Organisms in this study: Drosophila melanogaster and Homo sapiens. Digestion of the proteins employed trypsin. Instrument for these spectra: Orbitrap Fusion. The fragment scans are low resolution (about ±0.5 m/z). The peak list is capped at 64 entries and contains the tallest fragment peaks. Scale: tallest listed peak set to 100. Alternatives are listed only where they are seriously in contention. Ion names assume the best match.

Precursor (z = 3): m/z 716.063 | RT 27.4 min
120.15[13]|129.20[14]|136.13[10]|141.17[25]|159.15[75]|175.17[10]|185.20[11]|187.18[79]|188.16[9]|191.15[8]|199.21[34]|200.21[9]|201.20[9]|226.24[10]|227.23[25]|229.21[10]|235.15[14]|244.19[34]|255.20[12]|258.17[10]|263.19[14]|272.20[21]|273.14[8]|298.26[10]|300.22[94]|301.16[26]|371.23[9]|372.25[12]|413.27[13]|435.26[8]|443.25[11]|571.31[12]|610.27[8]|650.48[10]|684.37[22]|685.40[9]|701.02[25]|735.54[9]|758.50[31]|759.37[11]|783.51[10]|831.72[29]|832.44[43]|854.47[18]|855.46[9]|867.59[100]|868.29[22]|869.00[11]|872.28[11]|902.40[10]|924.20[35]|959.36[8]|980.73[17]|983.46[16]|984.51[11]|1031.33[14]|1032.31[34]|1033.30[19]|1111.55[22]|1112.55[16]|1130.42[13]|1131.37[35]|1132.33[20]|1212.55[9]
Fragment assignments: immonium F = 120.15; a2 = 159.15; b2 = 187.18; y2 = 244.19; a3 = 272.20; b3 = 300.22; y3 = 372.25; b4 = 413.27; y4 = 443.25; y5 = 571.31; y13++ = 650.48; y6 = 684.37; y6 iso1 = 685.40; y14++ = 701.02; y15++ = 758.50; y7 = 783.51; y8 = 854.47; y8 iso1 = 855.46; y17++ = 867.59; y18++ = 924.20; y19++ = 980.73; y9 = 983.46; y9 iso1 = 984.51; y11 = 1111.55; y11 iso1 = 1112.55; y12 = 1212.55
Peptide matches:
1) SVLIAFDTSTGAEAVLQAKPK (firm, 99%)
Modified residues: none | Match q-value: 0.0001 | From protein: DNA-binding protein modulo (mod, P13469) | Species: Drosophila melanogaster | Observed mass: 2145.167 Da